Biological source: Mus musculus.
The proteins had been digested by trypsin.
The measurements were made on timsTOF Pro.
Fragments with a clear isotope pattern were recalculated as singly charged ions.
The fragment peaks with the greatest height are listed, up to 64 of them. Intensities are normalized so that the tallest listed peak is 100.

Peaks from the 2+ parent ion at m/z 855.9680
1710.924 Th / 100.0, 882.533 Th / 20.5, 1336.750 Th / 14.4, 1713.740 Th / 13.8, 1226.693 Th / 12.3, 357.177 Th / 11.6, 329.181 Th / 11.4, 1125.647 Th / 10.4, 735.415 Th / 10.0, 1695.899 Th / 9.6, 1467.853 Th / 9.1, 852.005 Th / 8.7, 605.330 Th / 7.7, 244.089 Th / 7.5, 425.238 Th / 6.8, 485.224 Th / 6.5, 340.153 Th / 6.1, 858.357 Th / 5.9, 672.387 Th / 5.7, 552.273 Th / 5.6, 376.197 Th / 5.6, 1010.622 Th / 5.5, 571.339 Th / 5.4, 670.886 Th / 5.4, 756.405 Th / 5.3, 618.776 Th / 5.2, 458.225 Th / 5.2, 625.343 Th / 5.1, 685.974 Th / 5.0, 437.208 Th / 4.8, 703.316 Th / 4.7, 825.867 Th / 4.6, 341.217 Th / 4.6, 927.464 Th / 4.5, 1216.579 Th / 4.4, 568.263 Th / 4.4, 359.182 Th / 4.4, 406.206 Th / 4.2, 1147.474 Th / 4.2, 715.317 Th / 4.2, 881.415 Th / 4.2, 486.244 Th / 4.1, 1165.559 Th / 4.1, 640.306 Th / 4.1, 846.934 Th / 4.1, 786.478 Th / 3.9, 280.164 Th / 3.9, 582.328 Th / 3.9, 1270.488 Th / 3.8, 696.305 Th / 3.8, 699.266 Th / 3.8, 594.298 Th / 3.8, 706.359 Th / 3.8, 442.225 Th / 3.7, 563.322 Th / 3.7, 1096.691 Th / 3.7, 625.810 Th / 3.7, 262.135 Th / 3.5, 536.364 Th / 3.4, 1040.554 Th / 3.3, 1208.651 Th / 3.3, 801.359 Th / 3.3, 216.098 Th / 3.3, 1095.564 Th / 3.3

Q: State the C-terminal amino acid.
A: Residue: lysine (K).

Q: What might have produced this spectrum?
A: NELQTDKPITPLVDK
Posterior probability: 99%

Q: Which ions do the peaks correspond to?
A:
1710.924	parent
882.533	y8
1336.750	y12-H2O
1226.693	y11
357.177	b3
329.181	a3
1125.647	y10
1467.853	y13
605.330	y11-NH3(2+)
244.089	b2
425.238	internal-PLVD
340.153	b3-NH3
672.387	y6
1010.622	y9
571.339	y5
458.225	internal-LQTD
568.263	b5-H2O
406.206	b7-H2O(2+)
442.225	internal-TDKP
563.322	y10(2+)
262.135	y2
216.098	a2

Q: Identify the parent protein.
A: Damage-control phosphatase ARMT1 (Armt1, A6H630), residues 67 to 81.

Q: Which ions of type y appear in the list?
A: y2, y5, y6, y8, y9, y10, y11 and y13.